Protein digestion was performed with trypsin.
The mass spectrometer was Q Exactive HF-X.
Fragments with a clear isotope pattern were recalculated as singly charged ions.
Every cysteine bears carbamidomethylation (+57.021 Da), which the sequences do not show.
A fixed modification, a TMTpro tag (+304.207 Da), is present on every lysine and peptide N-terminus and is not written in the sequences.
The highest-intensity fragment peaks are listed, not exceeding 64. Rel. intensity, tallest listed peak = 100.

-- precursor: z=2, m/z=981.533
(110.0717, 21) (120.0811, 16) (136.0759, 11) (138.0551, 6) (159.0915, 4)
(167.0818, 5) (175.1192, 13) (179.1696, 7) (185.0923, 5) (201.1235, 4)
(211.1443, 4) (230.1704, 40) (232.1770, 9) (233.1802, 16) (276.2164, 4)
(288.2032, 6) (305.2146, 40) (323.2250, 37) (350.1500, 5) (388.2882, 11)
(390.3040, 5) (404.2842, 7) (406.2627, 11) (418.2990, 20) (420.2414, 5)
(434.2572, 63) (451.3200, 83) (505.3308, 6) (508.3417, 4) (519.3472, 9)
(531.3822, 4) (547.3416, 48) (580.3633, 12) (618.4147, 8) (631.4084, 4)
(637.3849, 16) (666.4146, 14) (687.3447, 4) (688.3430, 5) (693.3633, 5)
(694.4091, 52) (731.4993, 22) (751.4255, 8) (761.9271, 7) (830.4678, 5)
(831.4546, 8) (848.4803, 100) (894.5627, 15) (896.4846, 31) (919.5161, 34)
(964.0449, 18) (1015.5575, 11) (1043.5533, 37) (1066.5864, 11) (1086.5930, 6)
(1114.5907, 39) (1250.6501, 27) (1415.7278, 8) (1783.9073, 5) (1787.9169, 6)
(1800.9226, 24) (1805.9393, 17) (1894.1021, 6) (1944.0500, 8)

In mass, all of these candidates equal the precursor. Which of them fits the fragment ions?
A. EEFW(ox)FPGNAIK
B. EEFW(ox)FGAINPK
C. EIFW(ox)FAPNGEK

Chosen: C (EIFW(ox)FAPNGEK). Counting the matched b and y ions gives 2 for A, 2 for B and 14 for C.

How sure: 90%
Annotated peaks: y5 848.4803 | y1 451.3200 | b1 434.2572 | b3 694.4091 | b2 547.3416 | whole tag 305.2146 | b6 1114.5907 | b5 1043.5533 | y6 919.5161 | b4 896.4846 | y8-H2O 1250.6501 | F immonium 120.0811 | y3 637.3849 | a3 666.4146 | y2 580.3633 | a5 1015.5575 | a1 406.2627 | y7 1066.5864 | a2 519.3472 | y4 751.4255 | y5-NH3 831.4546 | y9 1415.7278 | a6 1086.5930 | internal FW(ox) 350.1500 | y5-H2O 830.4678 | W immonium 159.0915